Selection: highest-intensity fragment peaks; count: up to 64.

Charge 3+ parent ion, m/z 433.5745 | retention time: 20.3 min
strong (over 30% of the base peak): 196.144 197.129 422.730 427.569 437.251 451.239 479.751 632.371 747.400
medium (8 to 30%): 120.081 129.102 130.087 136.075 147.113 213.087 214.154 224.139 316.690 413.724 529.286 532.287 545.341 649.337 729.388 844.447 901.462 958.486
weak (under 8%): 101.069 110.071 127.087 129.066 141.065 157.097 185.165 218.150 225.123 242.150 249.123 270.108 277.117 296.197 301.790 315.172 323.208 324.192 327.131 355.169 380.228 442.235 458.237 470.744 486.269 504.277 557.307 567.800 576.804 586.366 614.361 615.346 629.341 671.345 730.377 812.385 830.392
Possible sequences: {"QLVGGPDSLREK": "99%"}
Mods: none | Calculated mass: 1297.6990 Da | Precursor mass error: +2.0 ppm | Share of listed intensity explained: 75% | Backbone bonds with an ion: 8 of 11 | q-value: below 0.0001 | Source protein: HAD-superfamily subfamily IIA hydrolase (SMACR_02898, A0A8S8ZH36) | Protein's organism: Sordaria macrospora | Order not fixed by the main ion series: Q1-L2, L9-E11
Ion assignments: 147.113 = y1, 545.341 = y4, 632.371 = y5, 316.690 = y5^2+, 747.400 = y6, 844.447 = y7, 422.730 = y7^2+, 451.239 = y8^2+, 958.486 = y9, 479.751 = y9^2+, 529.286 = y10^2+, 242.150 = b2, 576.804 = b11^2+, 129.102 = y1-H2O, 130.087 = y1-NH3, 614.361 = y5-H2O, 615.346 = y5-NH3, 729.388 = y6-H2O, 730.377 = y6-NH3, 413.724 = y7-H2O^2+, 442.235 = y8-H2O^2+, 470.744 = y9-H2O^2+, 224.139 = b2-H2O, 225.123 = b2-NH3, 323.208 = b3-H2O, 324.192 = b3-NH3, 380.228 = b4-H2O, 437.251 = b5-H2O, 567.800 = b11-H2O^2+, 101.069 = a1, 214.154 = a2, 427.569 = p-H2O^3+, 157.097 = internal-VG, 213.087 = internal-PD, 270.108 = internal-GPD, 327.131 = internal-GGPD, 486.269 = internal-SLRE

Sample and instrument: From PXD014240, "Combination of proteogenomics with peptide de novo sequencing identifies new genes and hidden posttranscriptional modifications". Material from Sordaria macrospora was analysed. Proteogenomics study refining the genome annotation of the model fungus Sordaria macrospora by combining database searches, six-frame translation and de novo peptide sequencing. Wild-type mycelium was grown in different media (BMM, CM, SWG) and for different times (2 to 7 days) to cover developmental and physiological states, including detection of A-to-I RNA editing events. Recorded for this sample: strain: R19027 (wild type); genotype: wild type; genome: PRJNA391581; material: mycelium; time: 7 days; medium: BMM liquid medium; method: trypsin digestion, pH 8. The protease here was trypsin.